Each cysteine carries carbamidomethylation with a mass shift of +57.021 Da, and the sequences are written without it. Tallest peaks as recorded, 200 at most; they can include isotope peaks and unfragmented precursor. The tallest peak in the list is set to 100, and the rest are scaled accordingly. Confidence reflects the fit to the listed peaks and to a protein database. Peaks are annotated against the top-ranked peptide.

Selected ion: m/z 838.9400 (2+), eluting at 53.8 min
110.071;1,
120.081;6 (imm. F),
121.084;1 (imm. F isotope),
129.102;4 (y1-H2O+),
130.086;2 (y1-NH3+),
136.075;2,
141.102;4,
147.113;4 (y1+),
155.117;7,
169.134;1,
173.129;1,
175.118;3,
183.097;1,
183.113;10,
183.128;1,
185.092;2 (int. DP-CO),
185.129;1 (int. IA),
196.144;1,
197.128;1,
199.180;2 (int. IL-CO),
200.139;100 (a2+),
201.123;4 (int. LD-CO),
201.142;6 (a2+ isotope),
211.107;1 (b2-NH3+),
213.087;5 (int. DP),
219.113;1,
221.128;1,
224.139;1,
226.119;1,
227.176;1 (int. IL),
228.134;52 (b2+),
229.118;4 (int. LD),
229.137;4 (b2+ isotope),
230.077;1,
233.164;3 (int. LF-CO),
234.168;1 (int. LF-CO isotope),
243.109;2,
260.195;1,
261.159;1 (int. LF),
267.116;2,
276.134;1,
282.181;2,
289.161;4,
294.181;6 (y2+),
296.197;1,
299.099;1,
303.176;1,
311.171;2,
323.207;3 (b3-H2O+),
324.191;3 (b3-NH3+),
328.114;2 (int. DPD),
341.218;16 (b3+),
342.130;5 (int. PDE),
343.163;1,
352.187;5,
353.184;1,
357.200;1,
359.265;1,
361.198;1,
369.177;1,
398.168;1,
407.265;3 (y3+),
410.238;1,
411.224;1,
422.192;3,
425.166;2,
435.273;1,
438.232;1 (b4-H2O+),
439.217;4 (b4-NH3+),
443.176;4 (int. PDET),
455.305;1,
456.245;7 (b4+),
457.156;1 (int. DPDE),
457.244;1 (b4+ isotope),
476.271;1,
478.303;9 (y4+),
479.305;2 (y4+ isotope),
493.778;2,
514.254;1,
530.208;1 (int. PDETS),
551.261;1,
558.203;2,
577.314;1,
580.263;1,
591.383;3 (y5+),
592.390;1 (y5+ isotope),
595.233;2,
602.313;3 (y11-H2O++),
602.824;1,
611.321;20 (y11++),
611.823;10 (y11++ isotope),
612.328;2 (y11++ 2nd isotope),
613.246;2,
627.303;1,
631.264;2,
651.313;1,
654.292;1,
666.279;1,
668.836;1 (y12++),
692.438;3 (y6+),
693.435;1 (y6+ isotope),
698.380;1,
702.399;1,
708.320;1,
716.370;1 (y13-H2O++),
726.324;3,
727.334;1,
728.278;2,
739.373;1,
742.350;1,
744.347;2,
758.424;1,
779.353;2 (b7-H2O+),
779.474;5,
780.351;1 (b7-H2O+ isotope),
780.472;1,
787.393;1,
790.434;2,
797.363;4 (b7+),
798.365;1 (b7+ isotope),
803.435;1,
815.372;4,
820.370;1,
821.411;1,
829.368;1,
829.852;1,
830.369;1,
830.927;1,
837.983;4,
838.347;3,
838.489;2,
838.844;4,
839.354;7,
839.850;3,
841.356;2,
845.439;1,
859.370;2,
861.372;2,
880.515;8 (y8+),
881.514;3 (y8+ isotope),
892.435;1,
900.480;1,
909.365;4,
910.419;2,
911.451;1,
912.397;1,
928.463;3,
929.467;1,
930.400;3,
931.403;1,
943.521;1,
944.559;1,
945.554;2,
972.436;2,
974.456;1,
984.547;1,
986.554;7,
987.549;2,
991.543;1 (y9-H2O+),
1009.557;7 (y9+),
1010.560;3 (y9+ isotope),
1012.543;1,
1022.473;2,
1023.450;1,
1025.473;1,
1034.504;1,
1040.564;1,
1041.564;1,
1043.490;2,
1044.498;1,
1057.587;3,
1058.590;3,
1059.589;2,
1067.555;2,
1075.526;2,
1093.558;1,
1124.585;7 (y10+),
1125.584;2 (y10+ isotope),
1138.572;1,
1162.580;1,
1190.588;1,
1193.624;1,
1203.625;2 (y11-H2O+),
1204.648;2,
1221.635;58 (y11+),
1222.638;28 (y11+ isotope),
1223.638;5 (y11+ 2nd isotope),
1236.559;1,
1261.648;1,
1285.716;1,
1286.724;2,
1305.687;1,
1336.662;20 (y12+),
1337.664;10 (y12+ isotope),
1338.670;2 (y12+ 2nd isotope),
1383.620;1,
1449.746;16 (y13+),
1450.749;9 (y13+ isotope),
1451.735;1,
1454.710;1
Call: NILDPDETSTIALFK
Assignment confidence: 99%
PTMs: none | Formula: C75H121N17O26 | Calculated monoisotopic mass: 1675.8669 Da | Precursor error: -0.8 ppm | Protein's organism: Homo sapiens | Precursor neutral mass: 1675.865 Da | Order not fixed by the main ion series: N1-I2, T8-S9

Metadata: The sample was sourced from Homo sapiens. Acquired with HCD fragmentation.